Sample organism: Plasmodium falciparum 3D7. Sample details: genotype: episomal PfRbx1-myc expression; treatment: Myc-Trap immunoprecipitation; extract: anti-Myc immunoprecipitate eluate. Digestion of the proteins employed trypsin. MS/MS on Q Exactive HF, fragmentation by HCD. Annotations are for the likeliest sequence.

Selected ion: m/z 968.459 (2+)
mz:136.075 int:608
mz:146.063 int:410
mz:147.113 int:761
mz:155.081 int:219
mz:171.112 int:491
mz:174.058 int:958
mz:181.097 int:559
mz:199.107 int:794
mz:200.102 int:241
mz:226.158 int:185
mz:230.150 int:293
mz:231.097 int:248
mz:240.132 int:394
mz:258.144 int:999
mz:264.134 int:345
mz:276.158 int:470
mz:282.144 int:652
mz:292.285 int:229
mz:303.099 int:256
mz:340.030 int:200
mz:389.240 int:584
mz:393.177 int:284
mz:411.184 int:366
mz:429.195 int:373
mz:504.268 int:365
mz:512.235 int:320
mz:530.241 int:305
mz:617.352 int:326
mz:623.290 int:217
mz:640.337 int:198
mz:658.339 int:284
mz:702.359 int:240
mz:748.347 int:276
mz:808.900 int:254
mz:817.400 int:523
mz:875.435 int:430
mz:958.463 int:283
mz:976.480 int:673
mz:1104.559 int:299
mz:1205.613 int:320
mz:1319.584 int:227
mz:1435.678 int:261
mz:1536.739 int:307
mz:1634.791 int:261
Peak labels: 146.063 a1 | 147.113 y1 | 171.112 internal PT-CO | 174.058 b1 | 181.097 internal PT-H2O | 199.107 internal PT | 230.150 internal TK | 231.097 internal TE | 258.144 y2-H2O | 276.158 y2 | 303.099 b2 | 389.240 y3 | 429.195 internal EPTT | 504.268 y4 | 617.352 y5 | 658.339 internal PTTETK | 808.900 y14-NH3(2+) | 817.400 y14(2+) | 875.435 y7 | 958.463 y8-H2O | 976.480 y8 | 1104.559 y9 | 1205.613 y10 | 1319.584 b11 | 1536.739 y13
Interpretation: [+42.0106]-MEPTTETKTEEIDLEK 99%
Modified residues: acetylation on the N-terminus
Elemental formula: C81H134N18O34S
Share of listed intensity explained: 66%
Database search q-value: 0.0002
Source protein: Proliferation-associated protein 2g4, putative (PF3D7_1428300, Q8ILI2)
Protein positions: 1-16
Taxon: Plasmodium falciparum
Measured neutral mass: 1934.903 Da
Residues the ladder does not order: T4-E6